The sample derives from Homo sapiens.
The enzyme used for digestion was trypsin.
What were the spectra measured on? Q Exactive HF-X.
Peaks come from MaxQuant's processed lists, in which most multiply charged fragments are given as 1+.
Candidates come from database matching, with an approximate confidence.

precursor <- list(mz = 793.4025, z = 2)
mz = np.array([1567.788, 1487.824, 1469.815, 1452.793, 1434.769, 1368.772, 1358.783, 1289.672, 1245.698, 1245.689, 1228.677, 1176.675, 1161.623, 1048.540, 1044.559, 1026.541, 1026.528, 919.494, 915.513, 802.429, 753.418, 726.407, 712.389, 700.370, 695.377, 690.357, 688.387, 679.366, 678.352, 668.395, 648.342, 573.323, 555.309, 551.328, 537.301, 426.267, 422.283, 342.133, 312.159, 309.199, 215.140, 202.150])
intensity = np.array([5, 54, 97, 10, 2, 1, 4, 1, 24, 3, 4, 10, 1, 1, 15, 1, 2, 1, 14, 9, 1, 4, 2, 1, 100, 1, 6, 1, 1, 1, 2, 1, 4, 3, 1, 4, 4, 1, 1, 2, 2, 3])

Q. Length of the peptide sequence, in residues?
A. It has 12 residues.

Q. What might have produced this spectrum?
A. ELS(ph)K(+4)ELNHEIQR(+6) [very high, 99%]

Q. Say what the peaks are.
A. 215.140 (a2); 309.199 (y2); 312.159 (b3-H3PO4); 422.283 (y3); 551.328 (y4); 573.323 (b5-H3PO4); 688.387 (y5); 802.429 (y6); 915.513 (y7); 1026.541 (y8-H2O); 1044.559 (y8); 1176.675 (y9); 1245.698 (y10-H3PO4); 1358.783 (y11-H3PO4)